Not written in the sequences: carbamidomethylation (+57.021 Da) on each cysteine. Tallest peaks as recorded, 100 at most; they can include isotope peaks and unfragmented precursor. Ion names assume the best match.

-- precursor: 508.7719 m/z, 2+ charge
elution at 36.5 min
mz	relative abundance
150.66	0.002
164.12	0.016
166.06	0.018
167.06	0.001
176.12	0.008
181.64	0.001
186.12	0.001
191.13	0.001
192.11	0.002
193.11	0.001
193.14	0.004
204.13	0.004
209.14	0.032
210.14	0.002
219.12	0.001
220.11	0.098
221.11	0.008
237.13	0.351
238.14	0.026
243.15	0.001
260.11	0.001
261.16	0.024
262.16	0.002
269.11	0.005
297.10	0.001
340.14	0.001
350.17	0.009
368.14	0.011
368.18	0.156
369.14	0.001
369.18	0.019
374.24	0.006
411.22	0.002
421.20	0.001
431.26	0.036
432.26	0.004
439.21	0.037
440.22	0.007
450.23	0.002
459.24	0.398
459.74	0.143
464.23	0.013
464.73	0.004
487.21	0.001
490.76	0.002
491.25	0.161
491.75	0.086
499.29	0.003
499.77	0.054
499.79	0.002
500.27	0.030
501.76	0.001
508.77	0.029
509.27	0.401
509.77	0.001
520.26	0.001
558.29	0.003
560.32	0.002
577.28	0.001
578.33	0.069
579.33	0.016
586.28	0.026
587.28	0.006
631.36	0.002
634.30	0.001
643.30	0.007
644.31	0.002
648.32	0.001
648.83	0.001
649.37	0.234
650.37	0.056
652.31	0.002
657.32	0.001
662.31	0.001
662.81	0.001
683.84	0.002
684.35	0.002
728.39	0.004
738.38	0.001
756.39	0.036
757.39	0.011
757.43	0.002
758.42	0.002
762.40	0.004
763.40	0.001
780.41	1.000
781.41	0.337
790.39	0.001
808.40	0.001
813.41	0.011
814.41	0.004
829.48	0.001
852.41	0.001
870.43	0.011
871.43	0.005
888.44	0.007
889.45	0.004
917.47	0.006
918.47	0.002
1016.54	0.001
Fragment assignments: 204.13 y2 +GK; 261.16 y3 +G; 374.24 y4 +I; 431.26 y5 +G; 578.33 y6 +F; 649.37 y7 +A; 780.41 y8 +M; 917.47 y9 +H; 459.24 y9^2; 237.13 b2 +VH; 368.18 b3 +M; 439.21 b4 +A; 586.28 b5 +F; 643.30 b6 +G; 756.39 b7 +I; 813.41 b8 +G; 870.43 b9 +G; 186.12 y2-H2O; 243.15 y3-H2O; 219.12 b2-H2O; 350.17 b3-H2O; 421.20 b4-H2O; 738.38 b7-H2O; 852.41 b9-H2O; 209.14 a2; 411.22 a4; 558.29 a5; 728.39 a7; 499.77 prec-H2O^2; 508.77 prec^2; 1016.54 prec; 269.11 internal-HM; 340.14 internal-HMA; 487.21 internal-HMAF; 210.14 a2 isotope; 238.14 b2 isotope; 262.16 y3 isotope; 369.18 b3 isotope; 432.26 y5 isotope; 440.22 b4 isotope; 459.74 y9^2 isotope; 500.27 prec-H2O^2 isotope; 579.33 y6 isotope; 587.28 b5 isotope; 644.31 b6 isotope; 650.37 y7 isotope; 757.39 b7 isotope; 781.41 y8 isotope; 814.41 b8 isotope; 871.43 b9 isotope; 918.47 y9 isotope
Peptide: VHMAFGIGGK (near certain)
Formula: C46H73N13O11S; Calculated mass: 1015.5273 Da; Error: +1.9 ppm; Share of listed intensity explained: 78%; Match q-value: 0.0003

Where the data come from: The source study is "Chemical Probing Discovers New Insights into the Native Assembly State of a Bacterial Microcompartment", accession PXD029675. Sample species: Salmonella enterica subsp. enterica serovar Typhimurium str. LT2. Conditions of this sample: strain: LT2; treatment: DSSO cross-linker. Proteins were subjected to digestion with trypsin. The measurements used Orbitrap Fusion Lumos as the mass spectrometer and CID for fragmentation.